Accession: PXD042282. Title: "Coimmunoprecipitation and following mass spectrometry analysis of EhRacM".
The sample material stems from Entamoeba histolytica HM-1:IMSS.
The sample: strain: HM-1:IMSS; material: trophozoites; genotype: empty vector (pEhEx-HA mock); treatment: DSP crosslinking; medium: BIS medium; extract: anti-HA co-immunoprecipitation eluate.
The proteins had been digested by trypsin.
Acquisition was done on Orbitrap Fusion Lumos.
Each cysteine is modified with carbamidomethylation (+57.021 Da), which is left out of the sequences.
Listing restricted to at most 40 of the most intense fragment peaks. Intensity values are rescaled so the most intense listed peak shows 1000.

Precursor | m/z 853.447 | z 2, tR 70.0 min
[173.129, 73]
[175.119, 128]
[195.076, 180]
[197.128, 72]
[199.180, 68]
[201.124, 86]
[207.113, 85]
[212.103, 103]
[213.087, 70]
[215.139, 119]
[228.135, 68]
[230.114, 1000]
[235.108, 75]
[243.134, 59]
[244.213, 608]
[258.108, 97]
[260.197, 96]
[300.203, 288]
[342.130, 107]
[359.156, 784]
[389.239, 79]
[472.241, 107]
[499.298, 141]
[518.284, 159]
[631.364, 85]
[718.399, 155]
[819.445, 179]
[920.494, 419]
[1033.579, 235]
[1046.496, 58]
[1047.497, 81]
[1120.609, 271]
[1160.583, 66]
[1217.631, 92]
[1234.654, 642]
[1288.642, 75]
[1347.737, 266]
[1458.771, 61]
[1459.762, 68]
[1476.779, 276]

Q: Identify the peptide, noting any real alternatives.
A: TQEINSLTTSIEELK, 0.99

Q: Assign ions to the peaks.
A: y(2) (260.197) | y(3) (389.239) | y(4) (518.284) | y(5) (631.364) | y(6) (718.399) | y(7) (819.445) | y(8) (920.494) | y(9) (1033.579) | y(10) (1120.609) | y(11) (1234.654) | y(12) (1347.737) | y(13) (1476.779) | b(2) (230.114) | b(3) (359.156) | b(4) (472.241) | y(11)-NH3 (1217.631) | y(13)-H2O (1458.771) | y(13)-NH3 (1459.762) | b(2)-H2O (212.103) | b(2)-NH3 (213.087) | b(3)-NH3 (342.130) | SL-CO internal (173.129) | LT-H2O internal (197.128) | SL internal (201.124) | LT internal (215.139) | IN internal (228.135) | EI internal (243.134) | QE internal (258.108)

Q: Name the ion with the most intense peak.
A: Peak m/z 230.114 -> b(2): the first 2 residues (TQ), charge 1+.